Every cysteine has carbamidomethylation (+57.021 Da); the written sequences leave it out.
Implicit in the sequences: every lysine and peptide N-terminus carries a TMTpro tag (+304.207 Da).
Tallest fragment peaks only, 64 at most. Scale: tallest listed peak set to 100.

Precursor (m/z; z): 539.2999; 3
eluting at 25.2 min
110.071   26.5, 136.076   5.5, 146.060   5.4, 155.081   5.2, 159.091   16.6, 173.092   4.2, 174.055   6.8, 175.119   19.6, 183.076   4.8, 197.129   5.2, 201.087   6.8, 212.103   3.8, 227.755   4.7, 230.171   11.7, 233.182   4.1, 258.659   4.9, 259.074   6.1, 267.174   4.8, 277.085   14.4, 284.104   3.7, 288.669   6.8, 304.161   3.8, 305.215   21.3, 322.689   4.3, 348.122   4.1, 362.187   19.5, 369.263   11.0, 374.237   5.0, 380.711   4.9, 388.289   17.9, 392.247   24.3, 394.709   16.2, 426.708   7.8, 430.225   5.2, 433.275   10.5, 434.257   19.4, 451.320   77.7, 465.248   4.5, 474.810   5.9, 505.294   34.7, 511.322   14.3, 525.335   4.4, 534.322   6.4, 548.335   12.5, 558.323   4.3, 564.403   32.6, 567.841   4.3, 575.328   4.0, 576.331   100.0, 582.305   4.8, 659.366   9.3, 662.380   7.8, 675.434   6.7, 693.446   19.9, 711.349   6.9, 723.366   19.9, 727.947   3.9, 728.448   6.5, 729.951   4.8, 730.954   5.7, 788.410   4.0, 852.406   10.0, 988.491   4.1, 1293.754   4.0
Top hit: EAAM[+15.9949]EAEIK (confident)
Modified residues: oxidation on M4 | Elemental formula: C57[13C]14H120N12[15N]4O23S | Theoretical neutral mass: 1614.8784 Da | Explained intensity: 54% | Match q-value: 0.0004 | Protein: Transcription elongation regulator 1 (TCERG1, O14776) | Position in protein: 641-649
Identified fragments:
451.320  y1
564.403  y2
693.446  y3
434.257  b1
505.294  b2
576.331  b3
723.366  b4
852.406  b5
675.434  y3-H2O
558.323  b3-H2O
659.366  b4-CH4SO
788.410  b5-CH4SO
988.491  b7-CH4SO
548.335  a3
173.092  int. EA-CO
183.076  int. EA-H2O
201.087  int. EA
259.074  int. M[+15.9949]E-H2O
277.085  int. M[+15.9949]E
348.122  int. AM[+15.9949]E
305.215  cleaved tag

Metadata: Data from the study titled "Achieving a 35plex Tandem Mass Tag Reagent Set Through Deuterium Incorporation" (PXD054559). Source organism: Homo sapiens. The digestion used trypsin. Fragmentation | HCD.